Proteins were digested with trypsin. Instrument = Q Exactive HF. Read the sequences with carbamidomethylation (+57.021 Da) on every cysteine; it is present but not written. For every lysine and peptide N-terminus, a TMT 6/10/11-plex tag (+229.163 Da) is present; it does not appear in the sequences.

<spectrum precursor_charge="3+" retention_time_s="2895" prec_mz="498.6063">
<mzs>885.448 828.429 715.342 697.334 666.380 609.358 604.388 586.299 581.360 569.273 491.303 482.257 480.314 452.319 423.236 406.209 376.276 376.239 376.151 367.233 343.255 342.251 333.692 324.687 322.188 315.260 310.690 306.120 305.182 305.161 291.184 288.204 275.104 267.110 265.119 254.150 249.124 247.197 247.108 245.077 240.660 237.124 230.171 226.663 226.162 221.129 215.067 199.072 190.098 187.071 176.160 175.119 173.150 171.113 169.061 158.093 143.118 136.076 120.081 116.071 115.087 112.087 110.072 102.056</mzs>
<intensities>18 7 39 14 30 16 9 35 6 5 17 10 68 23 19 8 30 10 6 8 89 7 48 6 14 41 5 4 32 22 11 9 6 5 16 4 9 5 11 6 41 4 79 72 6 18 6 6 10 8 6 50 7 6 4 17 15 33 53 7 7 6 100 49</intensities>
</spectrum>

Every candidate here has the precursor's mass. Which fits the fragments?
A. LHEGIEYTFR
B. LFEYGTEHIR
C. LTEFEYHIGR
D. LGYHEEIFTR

Answer: A
b and y ions matched: 14 for A, 3 for B, 2 for C and 3 for D.

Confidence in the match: firm, 99%
Matched peaks: 175.119 is y1, 322.188 is y2, 423.236 is y3, 586.299 is y4, 715.342 is y5, 828.429 is y6, 885.448 is y7, 343.255 is b1, 480.314 is b2, 240.660 is b2++, 609.358 is b3, 305.182 is b3++, 666.380 is b4, 333.692 is b4++, 158.093 is y1-NH3, 305.161 is y2-NH3, 406.209 is y3-NH3, 569.273 is y4-NH3, 697.334 is y5-H2O, 324.687 is b4-H2O++, 315.260 is a1, 452.319 is a2, 581.360 is a3, 143.118 is GI-CO internal, 169.061 is EG-H2O internal, 171.113 is GI internal, 187.071 is EG internal, 221.129 is TF-CO internal, 237.124 is YT-CO internal, 247.108 is YT-H2O internal, 249.124 is TF internal, 265.119 is YT internal, 267.110 is HE internal, 102.056 is imm. E, 110.072 is imm. H, 112.087 is imm. R-NH3, 120.081 is imm. F, 136.076 is imm. Y, 230.171 is cleaved tag